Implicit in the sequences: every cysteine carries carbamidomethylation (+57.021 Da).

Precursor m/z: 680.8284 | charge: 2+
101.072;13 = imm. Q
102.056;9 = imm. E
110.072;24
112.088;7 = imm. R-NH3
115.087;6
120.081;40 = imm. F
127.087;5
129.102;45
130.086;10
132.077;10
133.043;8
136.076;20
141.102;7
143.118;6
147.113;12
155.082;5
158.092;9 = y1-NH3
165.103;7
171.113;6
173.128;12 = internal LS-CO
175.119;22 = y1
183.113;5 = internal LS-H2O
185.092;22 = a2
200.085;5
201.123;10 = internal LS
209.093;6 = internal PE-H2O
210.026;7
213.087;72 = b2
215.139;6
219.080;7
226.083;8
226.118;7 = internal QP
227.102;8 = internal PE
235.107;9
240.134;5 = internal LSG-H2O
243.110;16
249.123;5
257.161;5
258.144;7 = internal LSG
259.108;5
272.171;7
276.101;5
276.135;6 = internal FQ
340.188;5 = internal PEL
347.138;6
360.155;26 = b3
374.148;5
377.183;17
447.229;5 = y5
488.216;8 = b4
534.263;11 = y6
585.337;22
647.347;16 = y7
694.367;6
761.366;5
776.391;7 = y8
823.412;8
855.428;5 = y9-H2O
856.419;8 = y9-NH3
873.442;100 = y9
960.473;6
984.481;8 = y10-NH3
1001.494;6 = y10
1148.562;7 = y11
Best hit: PDFQPELSGAGSR
Est. probability: 99%
Could also be: none
Formula: C58H89N17O21; Monoisotopic mass: 1359.6419 Da; Mass error: +0.3 ppm; Intensity explained: 59%; Neutral mass: 1359.642 Da; Order not shown by the fragments: P1-D2, G9-S12

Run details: Source species: Homo sapiens. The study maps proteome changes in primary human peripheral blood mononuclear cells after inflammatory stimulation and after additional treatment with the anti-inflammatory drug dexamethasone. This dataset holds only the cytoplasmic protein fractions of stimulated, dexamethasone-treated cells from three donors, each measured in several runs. Experimental condition: material: peripheral blood mononuclear cells; treatment: inflammatory stimulation plus dexamethasone; extract: cytoplasmic proteins. Acquired with HCD fragmentation.